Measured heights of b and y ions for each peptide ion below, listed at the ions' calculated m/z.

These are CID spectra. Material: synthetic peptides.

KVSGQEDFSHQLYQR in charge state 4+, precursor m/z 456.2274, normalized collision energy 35
152.092 | 1 y2++
158.105 | 1 b3++
175.119 | 3 y1
228.171 | 13 b2
233.624 | 1 y3++
250.645 | 17 b5++
282.152 | 1 y6+++
290.166 | 2 y4++
303.178 | 7 y2
311.163 | 1 y7+++
315.166 | 34 b6++
315.203 | 34 b3
354.195 | 3 y5++
360.186 | 15 y8+++
372.224 | 27 b4
372.509 | 27 b10+++
372.680 | 27 b7++
398.528 | 19 y9+++
415.195 | 3 b11+++
422.725 | 5 y6++
441.542 | 27 y10+++
446.214 | 20 b8++
452.890 | 1 b12+++
466.241 | 52 y3
484.229 | 3 y11+++
489.730 | 3 b9++
500.283 | 23 b5
503.236 | 4 y12+++
507.244 | 3 b13+++
532.246 | 6 y13+++
539.775 | 66 y8++
558.259 | 3 b10++
565.269 | 10 y14+++
579.325 | 3 y4
597.289 | 100 y9++
622.289 | 5 b11++
629.325 | 6 b6
661.810 | 56 y10++
678.831 | 5 b12++
707.383 | 2 y5
744.352 | 5 b7
754.350 | 1 y12++
824.392 | 1 b14++
891.421 | 1 b8
931.474 | 1 y7

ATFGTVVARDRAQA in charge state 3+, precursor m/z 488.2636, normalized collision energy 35
173.092 | 4 b2
218.114 | 1 y2
223.130 | 1 y4++
289.151 | 1 y3
320.160 | 1 b3
377.182 | 1 b4
394.212 | 1 y7++
443.746 | 4 y8++
445.252 | 1 y4
452.256 | 1 b9++
493.281 | 1 y9++
543.804 | 4 y10++
560.279 | 1 y5
572.315 | 14 y11++
577.298 | 1 b6
587.820 | 1 b11++
623.339 | 1 b12++
645.849 | 100 y12++
676.366 | 1 b7
687.368 | 2 b13++
696.373 | 2 y13++
716.380 | 1 y6
747.404 | 1 b8
787.417 | 1 y7
886.485 | 1 y8
903.505 | 1 b9
1018.532 | 1 b10

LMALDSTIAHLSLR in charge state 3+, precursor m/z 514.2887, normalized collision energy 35
175.119 | 1 y1
245.132 | 7 b2
288.203 | 1 y2
313.193 | 1 y5++
316.169 | 3 b3
348.711 | 1 y6++
375.235 | 1 y3
405.253 | 1 y7++
429.253 | 1 b4
455.777 | 1 y8++
488.319 | 1 y4
499.293 | 3 y9++
527.273 | 1 b10++
544.280 | 1 b5
556.807 | 10 y10++
583.816 | 1 b11++
613.349 | 13 y11++
625.378 | 1 y5
627.332 | 1 b12++
631.312 | 1 b6
648.867 | 100 y12++
683.874 | 1 b13++
696.415 | 1 y6
714.387 | 11 y13++
732.360 | 1 b7
809.499 | 1 y7
845.444 | 1 b8
910.547 | 1 y8
997.579 | 1 y9
1053.540 | 1 b10
1112.606 | 1 y10
1253.656 | 1 b12

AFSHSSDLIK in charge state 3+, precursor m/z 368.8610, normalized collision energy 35
147.113 | 2 y1
187.144 | 1 y3++
219.113 | 13 b2
222.106 | 1 b4++
260.197 | 1 y2
265.622 | 1 b5++
288.174 | 1 y5++
306.145 | 1 b3
309.138 | 1 b6++
331.690 | 2 y6++
373.281 | 2 y3
400.219 | 4 y7++
423.193 | 1 b8++
443.735 | 100 y8++
479.735 | 1 b9++
488.308 | 3 y4
517.269 | 53 y9++
530.236 | 1 b5
575.340 | 1 y5
617.268 | 1 b6
662.372 | 4 y6
732.295 | 1 b7
799.431 | 1 y7
845.379 | 1 b8